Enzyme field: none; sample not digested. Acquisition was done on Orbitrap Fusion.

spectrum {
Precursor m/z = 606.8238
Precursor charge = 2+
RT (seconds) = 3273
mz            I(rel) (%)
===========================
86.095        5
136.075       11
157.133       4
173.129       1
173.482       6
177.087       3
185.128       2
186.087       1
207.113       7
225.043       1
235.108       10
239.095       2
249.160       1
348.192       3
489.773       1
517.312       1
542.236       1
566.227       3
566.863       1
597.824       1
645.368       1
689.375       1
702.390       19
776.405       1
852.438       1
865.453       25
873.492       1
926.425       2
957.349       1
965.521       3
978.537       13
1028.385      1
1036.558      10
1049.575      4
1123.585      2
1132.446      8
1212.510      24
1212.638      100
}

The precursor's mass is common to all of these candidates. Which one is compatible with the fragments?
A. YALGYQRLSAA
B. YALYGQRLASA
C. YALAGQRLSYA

B.

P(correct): 0.99
Explained peaks:
86.10 → immonium L/I
136.08 → immonium Y
157.13 → AL-CO internal
177.09 → y2
185.13 → AL internal
186.09 → GQ internal
207.11 → a2
235.11 → b2
348.19 → b3
489.77 → y9++
517.31 → y5
597.82 → p-H2O++
645.37 → y6
702.39 → y7
852.44 → b7
865.45 → y8
965.52 → b8
978.54 → y9
1036.56 → b9
1049.58 → y10
1123.59 → b10
1212.64 → p